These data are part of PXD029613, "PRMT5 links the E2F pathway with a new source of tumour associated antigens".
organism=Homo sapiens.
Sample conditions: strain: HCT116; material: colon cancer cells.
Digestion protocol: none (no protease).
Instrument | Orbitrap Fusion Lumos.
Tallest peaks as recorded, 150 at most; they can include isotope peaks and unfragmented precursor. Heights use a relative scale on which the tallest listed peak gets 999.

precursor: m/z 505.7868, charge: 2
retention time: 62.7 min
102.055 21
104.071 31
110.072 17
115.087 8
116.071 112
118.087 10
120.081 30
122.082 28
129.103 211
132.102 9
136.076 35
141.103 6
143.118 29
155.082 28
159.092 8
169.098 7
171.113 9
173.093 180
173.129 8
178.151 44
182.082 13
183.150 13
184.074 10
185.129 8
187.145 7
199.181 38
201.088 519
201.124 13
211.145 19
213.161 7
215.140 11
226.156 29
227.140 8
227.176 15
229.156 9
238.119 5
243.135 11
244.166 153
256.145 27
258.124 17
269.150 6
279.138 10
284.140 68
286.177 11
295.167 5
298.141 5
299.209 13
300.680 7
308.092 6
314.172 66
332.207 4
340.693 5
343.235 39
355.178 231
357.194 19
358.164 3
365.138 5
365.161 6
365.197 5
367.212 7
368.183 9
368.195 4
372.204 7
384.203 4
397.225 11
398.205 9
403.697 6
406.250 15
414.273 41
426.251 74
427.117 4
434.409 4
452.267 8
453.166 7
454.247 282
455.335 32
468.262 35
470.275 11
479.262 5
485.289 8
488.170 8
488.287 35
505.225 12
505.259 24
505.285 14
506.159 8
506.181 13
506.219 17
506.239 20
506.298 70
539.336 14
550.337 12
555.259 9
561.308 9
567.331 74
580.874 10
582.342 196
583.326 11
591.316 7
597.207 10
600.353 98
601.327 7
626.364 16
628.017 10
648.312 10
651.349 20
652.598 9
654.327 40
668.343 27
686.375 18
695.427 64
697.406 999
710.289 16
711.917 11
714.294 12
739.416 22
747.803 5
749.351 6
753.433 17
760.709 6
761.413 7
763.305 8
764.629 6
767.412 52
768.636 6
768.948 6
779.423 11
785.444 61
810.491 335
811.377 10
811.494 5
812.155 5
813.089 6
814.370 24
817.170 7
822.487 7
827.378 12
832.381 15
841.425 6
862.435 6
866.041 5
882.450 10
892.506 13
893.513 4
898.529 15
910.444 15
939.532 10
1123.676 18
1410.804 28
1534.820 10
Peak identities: 116.071 = y1; 244.166 = y2; 343.235 = y3; 414.273 = y4; 600.353 = y5; 300.680 = y5^2; 697.406 = y6; 810.491 = y7; 939.532 = y8; 470.275 = y8^2; 201.088 = b2; 314.172 = b3; 668.343 = b6; 767.412 = b7; 226.156 = y2-H2O; 227.140 = y2-NH3; 583.326 = y5-NH3; 340.693 = y6-NH3^2; 173.093 = a2; 286.177 = a3; 739.416 = a7; 143.118 = int. AV-CO; 171.113 = int. AV; 183.150 = int. LP-CO; 211.145 = int. LP; 215.140 = int. EL-CO; 243.135 = int. EL; 256.145 = int. PW-CO; 258.124 = int. WA; 284.140 = int. PW; 299.209 = int. AVK; 355.178 = int. PWA; 357.194 = int. WAV; 397.225 = int. LPW; 454.247 = int. PWAV; 468.262 = int. LPWA; 485.289 = int. WAVK; 582.342 = int. PWAVK; 102.055 = imm. E; 159.092 = imm. W; 811.494 = y7 13C
Possible identities:
- AELPWAVKP: near certain, 99%
Formula: C49H75N11O12; Calculated monoisotopic mass: 1009.5597 Da; Matched intensity: 68%; Cleavages seen: 8 of 8; Taxon: Homo sapiens; Residues whose order the peaks leave open: none